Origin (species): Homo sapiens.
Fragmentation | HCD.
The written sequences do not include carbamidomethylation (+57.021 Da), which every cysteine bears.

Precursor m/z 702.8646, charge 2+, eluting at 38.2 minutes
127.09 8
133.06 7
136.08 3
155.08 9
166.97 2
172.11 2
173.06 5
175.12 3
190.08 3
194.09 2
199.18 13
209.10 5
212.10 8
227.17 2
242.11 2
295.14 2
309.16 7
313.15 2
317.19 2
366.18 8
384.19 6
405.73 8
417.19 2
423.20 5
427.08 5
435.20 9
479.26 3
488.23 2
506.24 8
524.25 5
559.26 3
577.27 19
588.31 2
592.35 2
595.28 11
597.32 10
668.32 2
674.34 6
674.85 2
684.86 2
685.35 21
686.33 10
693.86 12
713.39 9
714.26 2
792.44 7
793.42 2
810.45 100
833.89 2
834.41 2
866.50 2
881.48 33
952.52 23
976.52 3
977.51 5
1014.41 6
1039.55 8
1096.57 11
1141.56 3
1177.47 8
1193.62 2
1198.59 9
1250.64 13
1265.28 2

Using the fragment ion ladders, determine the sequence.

The neutral mass of the precursor (m/z 702.8646, 2+) is 1403.715 Da.

The y ions, taken from the C-terminus, build up from water plus a proton (19.018):
y1 175.12: +156.10 = R
y3 317.19: +142.07 = maybe A + A
y 713.39: +396.20 = a gap that this step does not resolve
y 810.45: +97.06 = P
y 881.48: +71.03 = A
y 952.52: +71.04 = A
y 1039.55: +87.03 = S
y 1096.57: +57.02 = G
y 1193.62: +97.05 = P
y 1250.64: +57.02 = G
The gap from the last y ion to the whole peptide (MH+) is 154.08, which corresponds to a gap, perhaps G + P

b ladder as read from the N-terminus, with a proton (1.007) as the base:
b2 155.08: +154.07 = a gap, perhaps G + P
b3 212.10: +57.02 = G
b4 309.16: +97.06 = P
b5 366.18: +57.02 = G
b7 524.25: +158.07 = a gap, perhaps A + S, or G + T
b8 595.28: +71.03 = A

The steps fix {154.07}GPGSAAP{396.20}{142.07}R, where a mass stands for residues that they leave open.

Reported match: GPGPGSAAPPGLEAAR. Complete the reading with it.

The gap of 154.07 is GP, calculated 154.074.
The gap of 396.20 is PGLE, calculated 396.201.
The gap of 142.07 is AA, calculated 142.074.
Its calculated mass is 1403.716 Da, and the precursor gives 1403.715.

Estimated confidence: 0.99
Peak identities: 127.09: a2; 155.08: b2; 175.12: y1; 194.09: b3-H2O; 212.10: b3; 242.11: int PGS; 309.16: b4; 313.15: int PGSA; 317.19: y3; 366.18: b5; 384.19: int PGSAA; 405.73: y8^2+; 435.20: b6-H2O; 506.24: b7-H2O; 524.25: b7; 577.27: b8-H2O; 588.31: y13-H2O^2+; 595.28: b8; 597.32: y13^2+; 693.86: p-H2O^2+; 713.39: y7; 792.44: y8-H2O; 793.42: y8-NH3; 810.45: y8; 881.48: y9; 952.52: y10; 1039.55: y11; 1096.57: y12; 1141.56: b14-H2O; 1193.62: y13; 1250.64: y14